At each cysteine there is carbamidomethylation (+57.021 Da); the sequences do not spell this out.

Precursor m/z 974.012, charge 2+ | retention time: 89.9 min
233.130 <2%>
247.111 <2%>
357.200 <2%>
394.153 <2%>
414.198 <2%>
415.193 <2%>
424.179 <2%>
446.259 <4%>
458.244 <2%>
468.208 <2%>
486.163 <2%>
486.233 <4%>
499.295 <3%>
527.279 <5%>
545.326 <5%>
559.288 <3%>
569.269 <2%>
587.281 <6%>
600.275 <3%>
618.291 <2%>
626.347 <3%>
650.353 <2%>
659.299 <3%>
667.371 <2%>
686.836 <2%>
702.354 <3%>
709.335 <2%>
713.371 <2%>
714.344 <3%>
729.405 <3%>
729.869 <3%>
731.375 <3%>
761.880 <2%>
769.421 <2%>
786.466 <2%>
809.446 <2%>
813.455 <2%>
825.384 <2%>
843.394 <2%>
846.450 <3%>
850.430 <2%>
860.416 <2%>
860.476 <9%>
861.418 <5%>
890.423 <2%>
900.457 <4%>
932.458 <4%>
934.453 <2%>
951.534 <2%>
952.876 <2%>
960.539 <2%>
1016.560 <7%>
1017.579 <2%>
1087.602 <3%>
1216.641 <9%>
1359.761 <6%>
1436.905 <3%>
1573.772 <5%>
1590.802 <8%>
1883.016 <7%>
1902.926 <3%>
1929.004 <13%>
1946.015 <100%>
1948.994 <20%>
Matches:
* SGLVNM(ox)LEAGVDTVVEIGK [90%]
Chemical formula: C83H143N21O30S | Bond coverage: 8 of 18 | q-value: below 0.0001 | Measured neutral mass: 1946.009 Da
Interpreted peaks:
* 446.259 = y(4)
* 545.326 = y(5)
* 860.476 = y(8)
* 1016.560 = y(10)
* 1087.602 = y(11)
* 1216.641 = y(12)
* 1590.802 = y(15)
* 618.291 = b(6)
* 731.375 = b(7)
* 860.416 = b(8)
* 1573.772 = y(15)-NH3
* 600.275 = b(6)-H2O
* 713.371 = b(7)-H2O
* 714.344 = b(7)-NH3
* 843.394 = b(8)-NH3

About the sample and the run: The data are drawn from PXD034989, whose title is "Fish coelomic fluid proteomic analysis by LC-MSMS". Protein digestion was performed with trypsin. The instrument in this experiment was timsTOF Pro.